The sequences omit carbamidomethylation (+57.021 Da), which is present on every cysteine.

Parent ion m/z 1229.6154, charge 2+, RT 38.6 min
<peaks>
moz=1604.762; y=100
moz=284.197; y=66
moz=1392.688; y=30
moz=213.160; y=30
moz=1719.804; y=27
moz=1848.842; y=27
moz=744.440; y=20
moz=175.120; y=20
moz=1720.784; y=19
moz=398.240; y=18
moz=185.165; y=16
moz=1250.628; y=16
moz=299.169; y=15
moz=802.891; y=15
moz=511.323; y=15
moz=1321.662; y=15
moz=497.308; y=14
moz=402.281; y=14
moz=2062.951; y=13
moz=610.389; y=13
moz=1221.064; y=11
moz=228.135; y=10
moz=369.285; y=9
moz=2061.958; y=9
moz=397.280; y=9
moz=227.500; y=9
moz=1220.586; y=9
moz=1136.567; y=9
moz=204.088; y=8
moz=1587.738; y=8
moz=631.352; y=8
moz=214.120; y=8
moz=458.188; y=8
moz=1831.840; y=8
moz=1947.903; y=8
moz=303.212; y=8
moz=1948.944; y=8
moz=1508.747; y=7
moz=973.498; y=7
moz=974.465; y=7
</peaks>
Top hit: VIAINVEDPDAANYNDINDVKR (0.99)
Molecular formula: C105H168N30O38
Theoretical neutral mass: 2457.2136 Da
Precursor error: +1.1 ppm
Explained intensity: 89%
Bonds covered: 17 of 21
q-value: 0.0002
Source protein: Inorganic pyrophosphatase (PPA1, P37980)
Species: Bos taurus
Residues the ladder does not order: V1-I2, P9-D10, N15-D16, N18-D19
Labelled peaks:
175.120,y1
185.165,a2
213.160,b2
214.120,int NV
228.135,int IN
284.197,b3
299.169,int AIN
303.212,y2
369.285,a4
397.280,b4
398.240,int AINV
402.281,y3
458.188,int NVED
511.323,b5
610.389,b6
631.352,y5
744.440,y6
802.891,y14++
973.498,y8
974.465,y17++
1136.567,y9
1220.586,parent-H2O++
1250.628,y10
1321.662,y11
1392.688,y12
1587.738,y14-NH3
1604.762,y14
1719.804,y15
1831.840,y16-NH3
1848.842,y16
1947.903,y17
2061.958,y18
2062.951,y18 isotope

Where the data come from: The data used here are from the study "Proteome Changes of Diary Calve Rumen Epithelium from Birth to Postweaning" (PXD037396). Sample source (organism): Bos taurus. Conditions of this sample: strain: Holstein; material: rumen epithelium. The protease here was trypsin. For these measurements the instrument was Q Exactive HF and fragmentation was done by HCD.